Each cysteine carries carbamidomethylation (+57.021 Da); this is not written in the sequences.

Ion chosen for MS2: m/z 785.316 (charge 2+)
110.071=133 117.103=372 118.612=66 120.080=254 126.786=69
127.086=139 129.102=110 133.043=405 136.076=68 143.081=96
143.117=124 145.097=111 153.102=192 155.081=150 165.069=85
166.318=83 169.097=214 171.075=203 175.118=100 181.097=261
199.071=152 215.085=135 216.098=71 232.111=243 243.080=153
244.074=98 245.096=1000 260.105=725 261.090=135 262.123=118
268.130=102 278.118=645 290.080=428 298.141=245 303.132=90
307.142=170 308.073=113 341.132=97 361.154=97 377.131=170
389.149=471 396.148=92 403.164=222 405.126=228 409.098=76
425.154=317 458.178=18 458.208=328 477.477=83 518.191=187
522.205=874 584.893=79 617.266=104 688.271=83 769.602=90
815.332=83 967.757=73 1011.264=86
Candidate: VCELDESNTPM[Oxidation]CV, probable; alternatively VCELDESNTP[Oxidation]MCV, outside chance
Too few site-determining ions to place the modification firmly.
Formula: C61H100N16O26S3
Calculated mass: 1568.6157 Da
Intensity explained: 43%
Bond coverage: 6 of 12
Protein match: SPARC (Sparc, P16975)
Protein positions: 80-92
Precursor neutral mass: 1568.617 Da
Fragment assignments under the best match:
278.118  y2
425.154  y3
522.205  y4
260.105  b2
389.149  b3
617.266  b5
458.208  y4-CH4SO
815.332  b7-H2O
232.111  a2
361.154  a3
303.132  int SNT
403.164  int CEL
405.126  int PM[Oxidation]C
518.191  int CELD
133.043  imm C(cam)

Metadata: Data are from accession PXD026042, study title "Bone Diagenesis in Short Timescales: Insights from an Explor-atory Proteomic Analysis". Origin (species): Rattus rattus. Exploratory bottom-up proteomics of rat limb bones to see how post-mortem conditions affect bone protein decay over short forensic timescales. Whole carcasses and excised fleshed limbs were exposed on a plastic surface, and defleshed bones were buried in soil. Samples were retrieved at intervals over 28 weeks, with 0-week controls. Digestion protease: trypsin. Data acquired on Q Exactive HF.